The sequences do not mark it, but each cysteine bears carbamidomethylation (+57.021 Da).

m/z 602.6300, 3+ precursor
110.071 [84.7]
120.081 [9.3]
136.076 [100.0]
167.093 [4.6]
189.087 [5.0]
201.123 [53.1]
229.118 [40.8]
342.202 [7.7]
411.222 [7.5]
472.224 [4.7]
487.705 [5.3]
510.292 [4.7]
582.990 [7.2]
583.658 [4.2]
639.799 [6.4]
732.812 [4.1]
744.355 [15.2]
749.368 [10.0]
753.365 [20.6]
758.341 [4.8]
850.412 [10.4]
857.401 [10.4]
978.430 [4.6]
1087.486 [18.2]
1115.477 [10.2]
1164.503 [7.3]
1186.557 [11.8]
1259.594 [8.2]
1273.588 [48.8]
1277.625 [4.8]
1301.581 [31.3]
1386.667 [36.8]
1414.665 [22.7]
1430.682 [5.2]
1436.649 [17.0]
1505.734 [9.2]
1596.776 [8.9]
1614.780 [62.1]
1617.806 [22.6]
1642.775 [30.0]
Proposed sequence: STGFETLVVTSEDGITK, carrying a sodium ion in place of a proton (+21.982 Da) at an undetermined site, 35%
Annotated peaks:
y4-NH3^2 201.12
b12 1273.59
y15 1617.81
y8 850.41
b8 857.40
y7 749.37
immonium F 120.08
b2 189.09
b7 758.34

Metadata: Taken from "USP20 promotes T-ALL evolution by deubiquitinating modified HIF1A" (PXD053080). Sample source (organism): Homo sapiens. Recorded for this sample: material: cell lysate immunoprecipitate; genotype: USP20-Flag overexpression; treatment: anti-Flag (USP20-Flag) pull-down. Digestion enzyme: trypsin. Data acquired on Orbitrap Exploris 480. Charge deconvolution was applied to those fragments whose charge was readable.